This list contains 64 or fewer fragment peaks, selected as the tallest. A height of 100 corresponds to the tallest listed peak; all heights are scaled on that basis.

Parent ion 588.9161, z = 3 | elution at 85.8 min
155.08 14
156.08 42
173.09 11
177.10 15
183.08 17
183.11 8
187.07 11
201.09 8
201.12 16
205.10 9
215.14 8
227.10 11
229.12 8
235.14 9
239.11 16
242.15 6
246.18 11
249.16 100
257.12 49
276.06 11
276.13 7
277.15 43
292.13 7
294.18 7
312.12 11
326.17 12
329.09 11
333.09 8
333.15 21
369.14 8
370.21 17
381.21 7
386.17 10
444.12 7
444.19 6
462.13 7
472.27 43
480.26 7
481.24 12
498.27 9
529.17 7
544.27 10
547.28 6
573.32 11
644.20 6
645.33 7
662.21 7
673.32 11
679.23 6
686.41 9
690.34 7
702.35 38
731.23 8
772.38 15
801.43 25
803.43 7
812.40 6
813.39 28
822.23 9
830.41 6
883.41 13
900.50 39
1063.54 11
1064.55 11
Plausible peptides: {"EAEGC[Carbamidomethyl]DC[Carbamidomethyl]LQGFQITH": "very strong, 99%"}
Mods: carbamidomethylation on C5 and carbamidomethylation on C7
Chemical formula: C72H109N21O27S2
Monoisotopic mass: 1763.7243 Da
Matched intensity: 38%
Neutral mass: 1763.726 Da
Stretches of unproven order: E1-A2, E3-D6
Peak assignments:
y_1 +H	156.08
y_2 +T	257.12
y_3 +I	370.21
y_4 +Q	498.27
y_5 +F	645.33
y_6 +G	702.35
y_7 +Q	830.41
b_2 +EA	201.09
b_6	662.21
b_7 +C[Carbamidomethyl]	822.23
y_2-H2O	239.11
y_4-H2O	480.26
y_4-NH3	481.24
y_7-H2O	812.40
y_7-NH3	813.39
b_2-H2O	183.08
b_3-H2O	312.12
b_4-H2O	369.14
b_5-H2O	529.17
b_6-H2O	644.20
a_2	173.09
internal-GC[Carbamidomethyl]D	333.09
internal-QGF	333.15
internal-EGC[Carbamidomethyl]D	462.13

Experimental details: Protease for the digest: trypsin. Recorded on Q Exactive.